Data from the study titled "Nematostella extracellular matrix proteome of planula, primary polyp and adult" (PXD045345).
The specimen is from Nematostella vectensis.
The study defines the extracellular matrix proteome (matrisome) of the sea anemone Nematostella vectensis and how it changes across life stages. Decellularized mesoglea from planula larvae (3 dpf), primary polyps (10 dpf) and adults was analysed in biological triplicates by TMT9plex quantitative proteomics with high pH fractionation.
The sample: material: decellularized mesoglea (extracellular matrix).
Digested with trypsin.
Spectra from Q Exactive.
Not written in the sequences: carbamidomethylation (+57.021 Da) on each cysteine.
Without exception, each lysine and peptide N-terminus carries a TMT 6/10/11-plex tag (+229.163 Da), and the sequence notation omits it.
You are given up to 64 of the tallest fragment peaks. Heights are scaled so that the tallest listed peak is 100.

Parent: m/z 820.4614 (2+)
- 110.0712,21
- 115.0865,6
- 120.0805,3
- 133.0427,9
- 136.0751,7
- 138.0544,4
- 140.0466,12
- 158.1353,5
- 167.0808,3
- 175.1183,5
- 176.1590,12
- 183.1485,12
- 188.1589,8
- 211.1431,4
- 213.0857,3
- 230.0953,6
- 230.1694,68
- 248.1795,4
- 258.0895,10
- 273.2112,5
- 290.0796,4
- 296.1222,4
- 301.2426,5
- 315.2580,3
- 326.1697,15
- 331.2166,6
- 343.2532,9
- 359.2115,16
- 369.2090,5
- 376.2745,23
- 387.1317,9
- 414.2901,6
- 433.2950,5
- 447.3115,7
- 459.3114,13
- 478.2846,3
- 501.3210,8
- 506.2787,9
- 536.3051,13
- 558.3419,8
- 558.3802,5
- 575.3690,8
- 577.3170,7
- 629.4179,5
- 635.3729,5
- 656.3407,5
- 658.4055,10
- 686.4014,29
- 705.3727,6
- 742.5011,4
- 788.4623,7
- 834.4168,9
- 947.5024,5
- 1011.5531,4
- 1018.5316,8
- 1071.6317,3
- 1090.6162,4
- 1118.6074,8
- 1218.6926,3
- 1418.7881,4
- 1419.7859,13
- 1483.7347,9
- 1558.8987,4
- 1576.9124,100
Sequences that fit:
1. EFAQEIAVM[+15.9949]K (99%)
Modified residues: oxidation on M9; Formula: C68[13C]8H124N14[15N]2O21S; Theoretical neutral mass: 1638.9057 Da; Matched intensity: 31%; Bond coverage: 8 of 9; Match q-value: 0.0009; Protein match: Uncharacterized protein (NEMVEDRAFT_v1g211132, A7SER3); Residues: 194-203
Ion assignments: {"tag ion": 230.1694, "y1": 376.2745, "b1": 359.2115, "y2-CH4SO": 459.3114, "b2": 506.2787, "b5": 834.4168, "b7": 1018.5316, "b3": 577.3170, "precursor-CH4SO^2": 788.4623, "a1": 331.2166, "b4": 705.3727, "b6": 947.5024, "y4-CH4SO": 629.4179, "y3-CH4SO": 558.3802, "y5-CH4SO": 742.5011, "a2": 478.2846, "Imm-F": 120.0805}